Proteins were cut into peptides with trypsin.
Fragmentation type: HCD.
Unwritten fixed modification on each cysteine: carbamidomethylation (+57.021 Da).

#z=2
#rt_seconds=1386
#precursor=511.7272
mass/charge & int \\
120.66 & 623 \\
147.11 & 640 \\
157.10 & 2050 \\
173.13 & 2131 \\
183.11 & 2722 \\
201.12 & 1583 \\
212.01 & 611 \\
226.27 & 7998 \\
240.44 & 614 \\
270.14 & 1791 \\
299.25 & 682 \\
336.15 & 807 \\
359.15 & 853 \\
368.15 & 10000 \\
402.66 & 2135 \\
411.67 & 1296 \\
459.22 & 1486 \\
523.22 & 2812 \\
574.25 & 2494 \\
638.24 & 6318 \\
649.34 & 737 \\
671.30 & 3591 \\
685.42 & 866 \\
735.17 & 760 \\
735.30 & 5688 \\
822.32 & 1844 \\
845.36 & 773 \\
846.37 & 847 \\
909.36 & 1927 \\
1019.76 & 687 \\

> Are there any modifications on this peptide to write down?
Yes. Modification(s): deamidation on N5 and oxidation on M8.

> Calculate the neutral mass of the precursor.
The value is 1021.440 Da, the product of (m/z − 1.00728) and 2.

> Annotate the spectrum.
147.11 → y(1)+
173.13 → a(2)+
183.11 → b(2)-H2O+
201.12 → b(2)+
270.14 → b(3)-H2O+
336.15 → y(7)-CH4SO++
359.15 → y(7)-H2O++
368.15 → y(7)++
402.66 → y(8)-H2O++
411.67 → y(8)++
459.22 → y(5)-CH4SO+
523.22 → y(5)+
574.25 → y(6)-CH4SO+
638.24 → y(6)+
671.30 → y(7)-CH4SO+
735.30 → y(7)+
822.32 → y(8)+
845.36 → y(9)-CH4SO+
909.36 → y(9)+

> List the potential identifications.
LSSPN(deam)GGM(ox)DK (confidence 0.99)

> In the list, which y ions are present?
y1, y5, y6, y7, y8 and y9.

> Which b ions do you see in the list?
b2.